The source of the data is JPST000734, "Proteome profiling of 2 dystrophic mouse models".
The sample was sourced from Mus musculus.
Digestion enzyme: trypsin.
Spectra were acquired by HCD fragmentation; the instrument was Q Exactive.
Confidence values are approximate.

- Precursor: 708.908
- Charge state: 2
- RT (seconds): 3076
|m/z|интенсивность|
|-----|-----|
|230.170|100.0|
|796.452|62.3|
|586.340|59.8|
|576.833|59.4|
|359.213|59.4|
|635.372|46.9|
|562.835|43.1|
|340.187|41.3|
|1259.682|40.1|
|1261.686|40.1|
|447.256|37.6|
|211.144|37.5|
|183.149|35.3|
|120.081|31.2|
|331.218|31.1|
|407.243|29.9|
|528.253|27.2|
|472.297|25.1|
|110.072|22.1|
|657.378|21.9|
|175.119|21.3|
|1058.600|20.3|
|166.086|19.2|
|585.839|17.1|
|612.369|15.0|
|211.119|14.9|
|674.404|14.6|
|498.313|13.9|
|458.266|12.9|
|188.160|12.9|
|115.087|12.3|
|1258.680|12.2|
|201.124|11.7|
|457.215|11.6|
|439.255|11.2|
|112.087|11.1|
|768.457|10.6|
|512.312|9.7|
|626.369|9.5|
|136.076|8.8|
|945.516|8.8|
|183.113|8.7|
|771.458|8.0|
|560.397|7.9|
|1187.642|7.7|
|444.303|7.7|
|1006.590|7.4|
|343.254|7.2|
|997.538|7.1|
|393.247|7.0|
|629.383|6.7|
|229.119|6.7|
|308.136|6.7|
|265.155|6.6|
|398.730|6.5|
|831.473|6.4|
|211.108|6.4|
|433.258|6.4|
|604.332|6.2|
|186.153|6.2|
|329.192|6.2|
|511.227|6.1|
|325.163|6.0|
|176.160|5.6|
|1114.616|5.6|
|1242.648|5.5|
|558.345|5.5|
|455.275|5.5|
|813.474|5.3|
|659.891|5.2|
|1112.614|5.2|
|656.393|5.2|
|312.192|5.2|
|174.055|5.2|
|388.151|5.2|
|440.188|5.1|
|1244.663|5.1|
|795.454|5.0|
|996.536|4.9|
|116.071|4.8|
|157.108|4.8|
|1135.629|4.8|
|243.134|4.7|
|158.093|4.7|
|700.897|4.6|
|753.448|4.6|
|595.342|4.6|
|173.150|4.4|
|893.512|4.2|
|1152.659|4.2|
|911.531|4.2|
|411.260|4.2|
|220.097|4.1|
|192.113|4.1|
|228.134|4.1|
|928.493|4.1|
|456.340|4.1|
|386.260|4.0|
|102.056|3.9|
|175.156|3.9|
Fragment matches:
  102.056 imm E
  112.087 imm R-17
  120.081 imm F
  166.086 y1
  230.170 tag ion
  265.155 y2
  331.218 a1
  340.187 internal-PLE
  359.213 b1
  398.730 b5-17^2
  407.243 b5^2
  439.255 internal-PLEV
  444.303 a2
  447.256 b6-17^2
  455.275 internal-LNAR
  472.297 b2
  512.312 b7^2
  558.345 a3
  576.833 b8^2
  586.340 b3
  604.332 y5
  626.369 b9^2
  629.383 a4
  657.378 b4
  796.452 b5-17
  813.474 b5
  831.473 y7
  893.512 b6-17
  928.493 y8-17
  945.516 y8
  1006.590 b7-17
  1058.600 y9
  1135.629 b8-17
  1152.659 b8
Proposed peptide: (+229.16)-ELNARPLEVF
Posterior probability: 99%
Other possibilities: none
Modified residues: a TMT 6/10/11-plex tag on the N-terminus; Intensity explained: 50%; From protein: Small COPII coat GTPase SAR1B (Sar1b, Q9CQC9); Cleavage: one end was not made by the enzyme; Order not fixed by the main ion series: P6-L7